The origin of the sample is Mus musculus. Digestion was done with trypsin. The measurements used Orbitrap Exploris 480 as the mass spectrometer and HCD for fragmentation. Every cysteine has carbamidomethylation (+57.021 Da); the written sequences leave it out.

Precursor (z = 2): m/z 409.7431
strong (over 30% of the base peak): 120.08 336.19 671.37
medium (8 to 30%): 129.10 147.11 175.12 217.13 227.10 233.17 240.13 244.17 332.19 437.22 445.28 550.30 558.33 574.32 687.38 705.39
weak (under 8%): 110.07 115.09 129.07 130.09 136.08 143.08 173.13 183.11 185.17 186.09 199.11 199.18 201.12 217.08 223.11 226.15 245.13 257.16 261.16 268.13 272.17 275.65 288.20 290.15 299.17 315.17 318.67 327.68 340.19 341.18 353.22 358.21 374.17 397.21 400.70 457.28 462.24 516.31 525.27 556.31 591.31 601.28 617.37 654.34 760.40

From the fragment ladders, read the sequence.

The neutral mass is 817.472 Da for the 2+ precursor at m/z 409.7431.

y ladder from the C-terminus, baseline water + proton = 19.018:
y1 147.11: +128.09 = K
y2 244.17: +97.06 = P
y3 358.21: +114.04 = N
y4 457.28: +99.07 = V
y5 558.33: +101.05 = T
y6 705.39: +147.06 = F
Interval from the last y ion to the full peptide (MH+): 113.09 = L/I

Calculated mass 817.470 Da; matched peptide IFTVNPK. The steps do not tell L from I, so the letters chosen there are not shown by the ladders.

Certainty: almost certain, 99%
Fragment annotation: 147.11 y(1), 244.17 y(2), 358.21 y(3), 457.28 y(4), 558.33 y(5), 705.39 y(6), 261.16 b(2), 129.10 y(1)-H2O, 130.09 y(1)-NH3, 226.15 y(2)-H2O, 341.18 y(3)-NH3, 687.38 y(6)-H2O, 233.17 a(2), 315.17 int TVN, 462.24 int FTVN, 120.08 immonium F